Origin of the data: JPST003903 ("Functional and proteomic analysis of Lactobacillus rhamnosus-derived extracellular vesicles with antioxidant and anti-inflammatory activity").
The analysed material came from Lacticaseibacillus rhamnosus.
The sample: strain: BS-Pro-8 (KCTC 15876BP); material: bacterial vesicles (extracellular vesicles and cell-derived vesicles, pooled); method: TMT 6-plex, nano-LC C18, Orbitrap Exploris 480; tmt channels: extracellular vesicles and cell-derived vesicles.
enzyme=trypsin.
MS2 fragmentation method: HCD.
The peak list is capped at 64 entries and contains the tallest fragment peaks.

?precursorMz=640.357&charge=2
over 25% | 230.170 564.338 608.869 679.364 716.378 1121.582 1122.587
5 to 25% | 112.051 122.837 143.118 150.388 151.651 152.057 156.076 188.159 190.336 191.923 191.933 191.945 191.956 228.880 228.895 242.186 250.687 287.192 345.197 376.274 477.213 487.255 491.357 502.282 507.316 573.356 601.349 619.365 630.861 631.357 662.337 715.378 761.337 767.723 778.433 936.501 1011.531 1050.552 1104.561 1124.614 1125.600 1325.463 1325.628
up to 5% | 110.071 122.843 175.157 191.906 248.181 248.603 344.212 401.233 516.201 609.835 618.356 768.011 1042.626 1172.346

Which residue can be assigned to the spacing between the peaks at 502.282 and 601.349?
The residue mass of valine (V) is 99.068, which matches the gap of 99.067.

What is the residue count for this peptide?
Its length is 9 residues.

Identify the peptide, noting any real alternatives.
[TMT6plex]-GGGTVN[Deamidated]GMK[TMT6plex]
Confidence: 0.99

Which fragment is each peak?
230.170 whole tag, 287.192 b1, 344.212 b2, 376.274 y1, 401.233 b3, 502.282 b4, 507.316 y2, 564.338 y3, 573.356 a5, 601.349 b5, 631.357 precursor-H2O^2, 662.337 y4-NH3, 679.364 y4, 716.378 b6, 778.433 y5, 936.501 y7

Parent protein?
Pur operon repressor (purR, A0A7Y7QFK4), residues 208 to 216.